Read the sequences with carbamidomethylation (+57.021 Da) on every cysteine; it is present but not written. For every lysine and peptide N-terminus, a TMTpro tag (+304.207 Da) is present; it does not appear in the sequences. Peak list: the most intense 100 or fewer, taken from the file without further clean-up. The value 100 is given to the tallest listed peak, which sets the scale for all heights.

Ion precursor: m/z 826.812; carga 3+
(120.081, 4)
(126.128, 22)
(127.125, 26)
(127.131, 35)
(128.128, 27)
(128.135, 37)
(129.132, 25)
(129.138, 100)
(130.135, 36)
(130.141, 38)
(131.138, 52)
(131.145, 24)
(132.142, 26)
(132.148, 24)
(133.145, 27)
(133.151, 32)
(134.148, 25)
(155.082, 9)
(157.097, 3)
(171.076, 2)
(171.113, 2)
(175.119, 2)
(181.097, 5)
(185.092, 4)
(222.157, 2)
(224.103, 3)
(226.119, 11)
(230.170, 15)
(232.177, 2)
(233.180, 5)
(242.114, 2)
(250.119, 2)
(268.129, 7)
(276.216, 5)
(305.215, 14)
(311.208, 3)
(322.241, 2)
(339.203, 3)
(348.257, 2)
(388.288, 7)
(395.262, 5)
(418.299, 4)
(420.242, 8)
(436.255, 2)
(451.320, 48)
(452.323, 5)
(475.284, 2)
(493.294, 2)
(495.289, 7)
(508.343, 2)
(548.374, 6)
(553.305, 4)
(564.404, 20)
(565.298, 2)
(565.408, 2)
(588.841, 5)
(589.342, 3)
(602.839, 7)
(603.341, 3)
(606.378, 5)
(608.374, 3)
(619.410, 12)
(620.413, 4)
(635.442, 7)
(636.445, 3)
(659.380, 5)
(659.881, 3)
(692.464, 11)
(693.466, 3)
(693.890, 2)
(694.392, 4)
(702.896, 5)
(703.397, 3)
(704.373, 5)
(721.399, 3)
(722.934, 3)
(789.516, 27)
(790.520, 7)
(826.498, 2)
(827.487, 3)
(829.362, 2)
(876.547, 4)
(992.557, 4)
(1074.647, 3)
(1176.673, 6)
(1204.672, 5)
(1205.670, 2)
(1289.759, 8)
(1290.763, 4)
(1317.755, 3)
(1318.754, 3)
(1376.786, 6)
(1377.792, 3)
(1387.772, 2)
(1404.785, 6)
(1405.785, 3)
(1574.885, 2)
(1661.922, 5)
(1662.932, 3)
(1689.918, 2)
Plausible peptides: {"MERPSISVISPTSPGALK": "99%"}
PTMs: only the fixed ones; Explained intensity: 85%; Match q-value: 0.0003; Source protein: Regulating synaptic membrane exocytosis protein 1 (Rims1, Q9JIR4); Residues: 733-750; Organism: Rattus norvegicus; Precursor neutral mass: 2477.414 Da; Stretches of unproven order: P4-S7, P11-T12
Assignments:
126.128 tag reporter
127.125 tag reporter
127.131 tag reporter
128.128 tag reporter
128.135 tag reporter
129.132 tag reporter
129.138 tag reporter
130.135 tag reporter
130.141 tag reporter
131.138 tag reporter
131.145 tag reporter
132.142 tag reporter
132.148 tag reporter
133.145 tag reporter
133.151 tag reporter
134.148 tag reporter
155.082 internal PG
157.097 internal PS-28
185.092 internal PS
224.103 internal SPG-18
226.119 internal PGA
242.114 internal SPG
305.215 tag ion
339.203 internal PGAL
395.262 y5(2+)
436.255 b1
451.320 y1
452.323 y1 M+1
553.305 b7(2+)
564.404 y2
565.298 b2
565.408 y2 M+1
602.839 b8(2+)
603.341 b8(2+) M+1
635.442 y3
636.445 y3 M+1
659.380 b9(2+)
659.881 b9(2+) M+1
692.464 y4
693.466 y4 M+1
693.890 b10-18(2+)
702.896 b10(2+)
703.397 b10(2+) M+1
704.373 b3-17
721.399 b3
789.516 y5
790.520 y5 M+1
876.547 y6
1074.647 y8
1176.673 a8
1204.672 b8
1205.670 b8 M+1
1289.759 a9
1290.763 a9 M+1
1317.755 b9
1318.754 b9 M+1
1376.786 a10
1377.792 a10 M+1
1404.785 b10
1405.785 b10 M+1
1661.922 a13
1662.932 a13 M+1
1689.918 b13

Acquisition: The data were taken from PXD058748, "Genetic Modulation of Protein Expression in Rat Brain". The material is from Rattus norvegicus. The sample: material: whole brain. Digested with trypsin. Mass spectrometer: Orbitrap Fusion. Fragmentation method: HCD.